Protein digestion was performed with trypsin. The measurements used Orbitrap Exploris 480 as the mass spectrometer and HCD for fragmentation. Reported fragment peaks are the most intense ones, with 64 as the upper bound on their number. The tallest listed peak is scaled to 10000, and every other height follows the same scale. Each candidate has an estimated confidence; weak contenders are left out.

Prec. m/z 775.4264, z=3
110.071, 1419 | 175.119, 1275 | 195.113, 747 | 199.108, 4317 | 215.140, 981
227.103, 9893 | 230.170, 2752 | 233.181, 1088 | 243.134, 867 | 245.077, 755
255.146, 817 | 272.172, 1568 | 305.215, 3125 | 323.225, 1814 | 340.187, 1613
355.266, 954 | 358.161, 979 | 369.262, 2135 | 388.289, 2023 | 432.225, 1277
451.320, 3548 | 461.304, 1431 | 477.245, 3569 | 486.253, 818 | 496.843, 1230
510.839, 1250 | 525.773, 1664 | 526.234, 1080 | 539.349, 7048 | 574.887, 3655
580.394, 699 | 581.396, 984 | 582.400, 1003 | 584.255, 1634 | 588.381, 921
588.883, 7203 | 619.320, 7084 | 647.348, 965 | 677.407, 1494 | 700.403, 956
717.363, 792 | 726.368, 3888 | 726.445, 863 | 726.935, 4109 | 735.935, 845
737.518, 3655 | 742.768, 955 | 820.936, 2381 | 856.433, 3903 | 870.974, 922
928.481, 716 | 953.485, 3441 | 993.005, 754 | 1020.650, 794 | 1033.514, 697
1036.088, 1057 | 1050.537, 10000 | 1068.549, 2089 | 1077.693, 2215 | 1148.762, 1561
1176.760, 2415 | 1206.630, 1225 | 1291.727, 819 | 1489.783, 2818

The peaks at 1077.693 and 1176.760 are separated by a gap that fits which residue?
Measured gap 99.067 versus residue mass 99.068: a match to valine (V).

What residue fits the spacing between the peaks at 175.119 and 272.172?
Gap 97.053: proline (P), residue mass 97.053.

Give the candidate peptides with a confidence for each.
(tmtpro)-K(tmtpro)PSVGVPPPAS(ph)PSYPR - high

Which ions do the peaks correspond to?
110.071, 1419 unknown | 175.119, 1275 y1 | 195.113, 747 int(PP) | 199.108, 4317 unknown | 215.140, 981 unknown
227.103, 9893 unknown | 230.170, 2752 unknown | 233.181, 1088 unknown | 243.134, 867 unknown | 245.077, 755 unknown
255.146, 817 y2-NH3 | 272.172, 1568 y2 | 305.215, 3125 tag ion | 323.225, 1814 unknown | 340.187, 1613 unknown
355.266, 954 unknown | 358.161, 979 unknown | 369.262, 2135 b1^2+ | 388.289, 2023 unknown | 432.225, 1277 unknown
451.320, 3548 unknown | 461.304, 1431 b3^2+ | 477.245, 3569 y9-H3PO4^2+ | 486.253, 818 unknown | 496.843, 1230 unknown
510.839, 1250 b4^2+ | 525.773, 1664 y10-H3PO4^2+ | 526.234, 1080 y9^2+ | 539.349, 7048 b5^2+ | 574.887, 3655 unknown
580.394, 699 unknown | 581.396, 984 unknown | 582.400, 1003 unknown | 584.255, 1634 unknown | 588.381, 921 unknown
588.883, 7203 b6^2+ | 619.320, 7084 y5 | 647.348, 965 unknown | 677.407, 1494 unknown | 700.403, 956 unknown
717.363, 792 unknown | 726.368, 3888 unknown | 726.445, 863 unknown | 726.935, 4109 unknown | 735.935, 845 unknown
737.518, 3655 b1 | 742.768, 955 p-H3PO4^3+ | 820.936, 2381 unknown | 856.433, 3903 y8-H3PO4 | 870.974, 922 unknown
928.481, 716 unknown | 953.485, 3441 y9-H3PO4 | 993.005, 754 unknown | 1020.650, 794 unknown | 1033.514, 697 unknown
1036.088, 1057 unknown | 1050.537, 10000 y10-H3PO4 | 1068.549, 2089 unknown | 1077.693, 2215 b5 | 1148.762, 1561 a6
1176.760, 2415 b6 | 1206.630, 1225 y12-H3PO4 | 1291.727, 819 unknown | 1489.783, 2818 y15-H3PO4

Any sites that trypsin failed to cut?
Missed cleavages: none.